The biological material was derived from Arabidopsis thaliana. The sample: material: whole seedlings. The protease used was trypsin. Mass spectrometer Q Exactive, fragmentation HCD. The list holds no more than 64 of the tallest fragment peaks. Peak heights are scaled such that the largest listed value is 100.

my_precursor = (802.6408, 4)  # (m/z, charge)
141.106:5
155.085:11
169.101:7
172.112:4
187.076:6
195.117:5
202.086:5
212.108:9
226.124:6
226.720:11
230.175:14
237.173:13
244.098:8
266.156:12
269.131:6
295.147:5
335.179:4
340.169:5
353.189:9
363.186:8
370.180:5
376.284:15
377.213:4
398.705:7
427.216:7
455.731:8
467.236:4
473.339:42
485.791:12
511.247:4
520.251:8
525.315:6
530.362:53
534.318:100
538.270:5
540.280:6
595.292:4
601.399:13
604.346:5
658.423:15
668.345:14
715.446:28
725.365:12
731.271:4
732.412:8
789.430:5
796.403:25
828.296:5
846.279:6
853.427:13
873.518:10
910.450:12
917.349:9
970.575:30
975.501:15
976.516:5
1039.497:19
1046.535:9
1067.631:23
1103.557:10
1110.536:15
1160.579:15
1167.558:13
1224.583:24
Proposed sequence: (tmt)-M(ox)YQGAGGEAGGPGASGMDDDAPPASGGAGPK(tmt) (confidence 0.99)
Chemical formula: C127[13C]8H209N35[15N]2O49S2
Calculated monoisotopic mass: 3206.4650 Da
Precursor mass error: +21.5 ppm
Bond coverage: 20 of 30
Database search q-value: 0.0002
Order not shown by the fragments: P12-A21, A24-S25
Ions assigned: 141.11: int(AP-CO) | 155.09: int(GP) | 169.10: int(AP) | 187.08: int(GE) | 195.12: int(PP) | 202.09: int(SGG) | 212.11: int(GGP) | 226.12: int(PGA) | 230.18: cleaved tag | 237.17: y2++ | 244.10: int(GGE) | 266.16: int(APP) | 269.13: int(GGPG) | 353.19: int(PPAS) | 370.18: int(PGASG) | 376.28: y1+ | 377.21: b1+ | 467.24: int(PPASGG) | 473.34: y2+ | 485.79: y9++ | 525.32: y10-H2O++ | 530.36: y3+ | 534.32: y10++ | 540.28: b2+ | 601.40: y4+ | 604.35: b3-CH4SO+ | 658.42: y5+ | 668.35: b3+ | 715.45: y6+ | 725.37: b4+ | 732.41: b5-CH4SO+ | 789.43: b6-CH4SO+ | 796.40: b5+ | 853.43: b6+ | 873.52: y8+ | 910.45: b7+ | 970.58: y9+ | 975.50: b8-CH4SO+ | 976.52: b8-CH4SO+ isotope | 1039.50: b8+ | 1046.54: b9-CH4SO+ | 1067.63: y10+ | 1103.56: b10-CH4SO+ | 1110.54: b9+ | 1160.58: b11-CH4SO+ | 1167.56: b10+ | 1224.58: b11+